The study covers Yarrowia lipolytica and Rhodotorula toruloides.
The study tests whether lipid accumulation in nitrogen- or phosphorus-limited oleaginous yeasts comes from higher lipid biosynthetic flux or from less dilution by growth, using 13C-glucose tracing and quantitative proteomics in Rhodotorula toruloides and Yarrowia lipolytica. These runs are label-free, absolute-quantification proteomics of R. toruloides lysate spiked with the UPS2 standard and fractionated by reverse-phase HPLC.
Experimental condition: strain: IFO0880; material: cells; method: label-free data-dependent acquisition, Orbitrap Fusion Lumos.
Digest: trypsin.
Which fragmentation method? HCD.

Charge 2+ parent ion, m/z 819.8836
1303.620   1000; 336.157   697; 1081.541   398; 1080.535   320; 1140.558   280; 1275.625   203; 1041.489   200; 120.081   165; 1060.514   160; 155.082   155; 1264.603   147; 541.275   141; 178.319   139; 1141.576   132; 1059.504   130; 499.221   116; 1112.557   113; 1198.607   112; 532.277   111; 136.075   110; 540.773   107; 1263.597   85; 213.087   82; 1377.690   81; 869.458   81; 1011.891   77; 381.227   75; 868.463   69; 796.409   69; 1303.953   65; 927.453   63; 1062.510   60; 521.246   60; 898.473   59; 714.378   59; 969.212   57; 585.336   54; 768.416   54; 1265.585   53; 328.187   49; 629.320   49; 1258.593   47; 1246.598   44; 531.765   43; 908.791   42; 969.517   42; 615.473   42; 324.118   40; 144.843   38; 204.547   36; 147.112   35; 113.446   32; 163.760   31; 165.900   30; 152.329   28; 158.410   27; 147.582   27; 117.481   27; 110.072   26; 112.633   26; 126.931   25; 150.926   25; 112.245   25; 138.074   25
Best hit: RFLDTYMNVYPGY
Match confidence: 0.70
Other candidates: anything else, 0.30
Identified fragments:
336.157	y3
499.221	y4
796.409	b6
927.453	b7
1041.489	b8
521.246	b8(2+)
1140.558	b9
1303.620	b10
1112.557	a9
1275.625	a10
120.081	imm F
136.075	imm Y